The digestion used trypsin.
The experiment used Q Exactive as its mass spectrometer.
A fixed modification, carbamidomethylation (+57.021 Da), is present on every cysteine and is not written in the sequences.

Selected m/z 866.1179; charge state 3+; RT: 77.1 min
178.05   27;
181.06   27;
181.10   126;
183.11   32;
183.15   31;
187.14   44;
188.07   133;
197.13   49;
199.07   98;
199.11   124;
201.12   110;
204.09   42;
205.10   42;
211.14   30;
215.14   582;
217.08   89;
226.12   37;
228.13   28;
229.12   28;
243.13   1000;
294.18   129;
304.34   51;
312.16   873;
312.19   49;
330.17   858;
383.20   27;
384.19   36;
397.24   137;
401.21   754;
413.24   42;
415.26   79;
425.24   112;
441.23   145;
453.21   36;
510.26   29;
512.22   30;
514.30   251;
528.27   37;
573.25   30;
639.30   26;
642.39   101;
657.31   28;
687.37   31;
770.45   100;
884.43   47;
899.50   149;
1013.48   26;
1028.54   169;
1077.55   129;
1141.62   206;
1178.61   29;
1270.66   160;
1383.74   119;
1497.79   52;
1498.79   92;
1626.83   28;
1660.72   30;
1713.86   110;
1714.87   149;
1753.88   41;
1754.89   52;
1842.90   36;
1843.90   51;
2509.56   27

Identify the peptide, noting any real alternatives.
IESLPTLESENLEIEEQKLPER
ID confidence: near certain
Alternatives: none

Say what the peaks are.
401.21 [y3]; 514.30 [y4]; 642.39 [y5]; 770.45 [y6]; 899.50 [y7]; 1028.54 [y8]; 1141.62 [y9]; 1270.66 [y10]; 1383.74 [y11]; 1497.79 [y12]; 1626.83 [y13]; 1713.86 [y14]; 1842.90 [y15]; 1077.55 [y18^2]; 243.13 [b2]; 330.17 [b3]; 383.20 [y3-H2O]; 384.19 [y3-NH3]; 312.16 [b3-H2O]; 425.24 [b4-H2O]; 215.14 [a2]; 181.10 [int. PT-H2O]; 183.11 [int. SL-H2O]; 183.15 [int. LP-CO]; 199.07 [int. ES-H2O]; 199.11 [int. PT]; 201.12 [int. SL]; 211.14 [int. LP]; 217.08 [int. ES]; 228.13 [int. NL]; 294.18 [int. LPT-H2O]; 312.19 [int. LPT]; 441.23 [int. PTLE]; 528.27 [int. PTLES]; 657.31 [int. PTLESE]; 1498.79 [y12+i]; 1714.87 [y14+i]; 1843.90 [y15+i]

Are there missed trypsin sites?
1, after K18.

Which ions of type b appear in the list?
b2 and b3.

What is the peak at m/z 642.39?
m/z: 642.39 | Ion: y5 | Description: the last 5 residues (KLPER), charge 1+